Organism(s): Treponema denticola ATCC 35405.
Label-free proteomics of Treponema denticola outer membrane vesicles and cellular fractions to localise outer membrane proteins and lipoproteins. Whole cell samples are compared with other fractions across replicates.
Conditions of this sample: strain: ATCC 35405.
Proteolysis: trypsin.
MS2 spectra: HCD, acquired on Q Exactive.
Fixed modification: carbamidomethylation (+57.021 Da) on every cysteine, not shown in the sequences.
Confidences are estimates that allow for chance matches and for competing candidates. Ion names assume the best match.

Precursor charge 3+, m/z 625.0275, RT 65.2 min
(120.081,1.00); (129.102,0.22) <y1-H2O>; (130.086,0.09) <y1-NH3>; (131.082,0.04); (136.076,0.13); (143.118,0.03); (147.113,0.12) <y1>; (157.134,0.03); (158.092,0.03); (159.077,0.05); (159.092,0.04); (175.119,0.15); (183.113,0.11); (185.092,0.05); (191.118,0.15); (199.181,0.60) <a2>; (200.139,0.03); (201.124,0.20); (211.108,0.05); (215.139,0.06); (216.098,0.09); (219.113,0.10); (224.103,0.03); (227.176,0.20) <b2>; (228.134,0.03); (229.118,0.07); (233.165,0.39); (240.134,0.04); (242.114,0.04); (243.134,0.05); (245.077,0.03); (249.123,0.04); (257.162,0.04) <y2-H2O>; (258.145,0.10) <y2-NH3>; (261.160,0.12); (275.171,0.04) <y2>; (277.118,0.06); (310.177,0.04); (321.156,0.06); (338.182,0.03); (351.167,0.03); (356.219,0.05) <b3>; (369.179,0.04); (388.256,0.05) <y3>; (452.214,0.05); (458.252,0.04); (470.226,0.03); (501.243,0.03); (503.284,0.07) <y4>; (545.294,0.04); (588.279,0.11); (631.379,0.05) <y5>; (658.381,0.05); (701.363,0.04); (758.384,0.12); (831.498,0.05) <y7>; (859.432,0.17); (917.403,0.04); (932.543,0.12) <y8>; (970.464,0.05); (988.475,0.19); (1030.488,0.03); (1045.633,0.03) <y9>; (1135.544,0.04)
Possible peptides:
1. LIEVGTTNITSLKDIQK [0.99]
Modifications: none
Calculated monoisotopic mass: 1872.0568 Da
Mass error: +2.1 ppm
Bond coverage: 10 of 16
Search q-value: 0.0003
Source protein: L-seryl-tRNA(Sec) selenium transferase (selA, Q73JT2)
Residues: 196-212
Species: Treponema denticola
Neutral mass: 1872.061 Da